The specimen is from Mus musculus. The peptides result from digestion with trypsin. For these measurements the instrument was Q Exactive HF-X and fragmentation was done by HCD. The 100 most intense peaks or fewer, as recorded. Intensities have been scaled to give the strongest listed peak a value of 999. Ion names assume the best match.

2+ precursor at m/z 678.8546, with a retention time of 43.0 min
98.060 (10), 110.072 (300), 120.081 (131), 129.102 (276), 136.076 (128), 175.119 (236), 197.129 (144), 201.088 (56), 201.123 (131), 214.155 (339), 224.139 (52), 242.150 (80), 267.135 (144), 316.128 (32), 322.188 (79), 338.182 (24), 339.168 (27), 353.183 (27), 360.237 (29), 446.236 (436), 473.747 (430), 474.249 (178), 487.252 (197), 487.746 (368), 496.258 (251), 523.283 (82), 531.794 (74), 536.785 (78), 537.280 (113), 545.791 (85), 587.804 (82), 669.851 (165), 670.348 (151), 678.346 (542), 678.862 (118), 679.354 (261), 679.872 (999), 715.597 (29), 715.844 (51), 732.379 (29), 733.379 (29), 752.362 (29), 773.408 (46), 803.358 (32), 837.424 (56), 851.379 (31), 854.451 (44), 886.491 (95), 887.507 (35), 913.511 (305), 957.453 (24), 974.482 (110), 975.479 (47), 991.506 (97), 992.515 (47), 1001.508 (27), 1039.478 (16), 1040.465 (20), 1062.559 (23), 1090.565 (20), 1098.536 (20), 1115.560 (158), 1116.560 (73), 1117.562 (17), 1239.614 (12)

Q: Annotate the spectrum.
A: imm H (110.072) | imm F (120.081) | int. VT (201.123) | a2 (214.155) | b2-18 (224.139) | b2 (242.150) | y2 (267.135) | b3-18 (338.182) | b3-17 (339.168) | b8-18^2 (487.252) | b8-17^2 (487.746) | b8^2 (496.258) | b9-18^2 (536.785) | b9-17^2 (537.280) | b9^2 (545.791) | b10-17^2 (587.804) | prec-18^2 (669.851) | prec-18^2+i (670.348) | y6 (773.408) | b7-17 (837.424) | b7 (854.451) | y7 (886.491) | b8-17 (974.482) | b8-17+i (975.479) | b8 (991.506) | b8+i (992.515) | y8 (1001.508) | b9 (1090.565) | y9-17 (1098.536) | y9 (1115.560) | y9+i (1116.560) | y9+2i (1117.562)

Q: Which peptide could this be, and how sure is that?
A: QINDIRNHVTF [confident]

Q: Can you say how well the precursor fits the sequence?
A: Theory gives m/z 678.8546; the error is then 0.0 ppm.

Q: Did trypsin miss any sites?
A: Cleavage was missed after R6, for a total of 1.

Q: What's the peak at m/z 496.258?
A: The annotation at m/z 496.258 is b8^2, which stands for the first 8 residues (QINDIRNH), charge 2+.